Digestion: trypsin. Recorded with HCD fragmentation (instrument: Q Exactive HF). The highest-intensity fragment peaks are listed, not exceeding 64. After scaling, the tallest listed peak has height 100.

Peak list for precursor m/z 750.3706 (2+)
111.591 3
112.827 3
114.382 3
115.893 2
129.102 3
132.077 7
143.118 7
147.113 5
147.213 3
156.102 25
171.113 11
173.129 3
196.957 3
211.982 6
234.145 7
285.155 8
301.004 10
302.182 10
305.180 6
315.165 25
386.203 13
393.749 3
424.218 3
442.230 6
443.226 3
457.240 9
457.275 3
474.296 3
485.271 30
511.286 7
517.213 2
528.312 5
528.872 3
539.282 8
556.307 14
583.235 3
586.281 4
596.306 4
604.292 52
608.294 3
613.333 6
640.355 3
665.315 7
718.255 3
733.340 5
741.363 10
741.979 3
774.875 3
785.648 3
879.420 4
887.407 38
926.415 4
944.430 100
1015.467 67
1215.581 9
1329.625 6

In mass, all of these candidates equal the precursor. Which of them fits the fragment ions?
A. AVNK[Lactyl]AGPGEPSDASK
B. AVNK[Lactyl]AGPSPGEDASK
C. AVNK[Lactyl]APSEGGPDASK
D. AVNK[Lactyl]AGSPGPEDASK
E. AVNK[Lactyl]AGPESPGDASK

Answer: A
b and y ions matched: 17 for A, 15 for B, 13 for C, 15 for D and 15 for E.

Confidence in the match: 90%
Fragment matches:
mz,ion
147.113,y1 +K
234.145,y2 +S
305.180,y3 +A
604.292,y6 +PSD
733.340,y7 +E
887.407,y9 +PG
944.430,y10 +G
1015.467,y11 +A
1215.581,y12 +K[Lactyl]
608.294,y12++
1329.625,y13 +N
665.315,y13++
171.113,b2 +AV
285.155,b3 +N
485.271,b4 +K[Lactyl]
556.307,b5 +A
613.333,b6 +G
129.102,y1-H2O
586.281,y6-H2O
926.415,y10-H2O
539.282,b5-NH3
596.306,b6-NH3
879.420,b9-NH3
143.118,a2
457.275,a4
528.312,a5
741.363,precursor-H2O++
315.165,int(NK[Lactyl])
386.203,int(NK[Lactyl]A)
443.226,int(NK[Lactyl]AG)
583.235,int(PGEPSD)